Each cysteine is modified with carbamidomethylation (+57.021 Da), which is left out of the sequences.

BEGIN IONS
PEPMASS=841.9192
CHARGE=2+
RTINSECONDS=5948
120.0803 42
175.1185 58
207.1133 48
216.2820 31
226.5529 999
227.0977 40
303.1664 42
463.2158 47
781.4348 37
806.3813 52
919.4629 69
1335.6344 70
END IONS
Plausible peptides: {"FSIDTSILEEMLER": "90%"}
Mods: none
Molecular formula: C73H119N17O26S
Calculated monoisotopic mass: 1681.8233 Da
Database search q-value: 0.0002
Protein's organism: Fervidobacterium gondwanense
Observed mass: 1681.824 Da
Assigned peaks: 120.0803 Imm-F, 175.1185 y1, 207.1133 a2, 463.2158 b4, 806.3813 y6, 919.4629 y7, 1335.6344 y11

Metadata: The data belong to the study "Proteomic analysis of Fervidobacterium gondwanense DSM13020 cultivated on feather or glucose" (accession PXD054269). Material from Fervidobacterium gondwanense DSM 13020 was analysed. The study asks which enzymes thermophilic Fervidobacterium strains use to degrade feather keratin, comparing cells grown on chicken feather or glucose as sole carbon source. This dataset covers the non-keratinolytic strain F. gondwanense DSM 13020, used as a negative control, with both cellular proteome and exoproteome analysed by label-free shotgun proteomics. Proteins extracted by bead-beating, short SDS-PAGE migration, single band excised, cysteine alkylation, trypsin digestion; peptides analysed on Orbitrap Exploris 480 in data-dependent mode; spectral counting quantification. Conditions of this sample: strain: DSM 13020; genome: CP126501. Protein cleavage by trypsin. Measured on Orbitrap Exploris 480.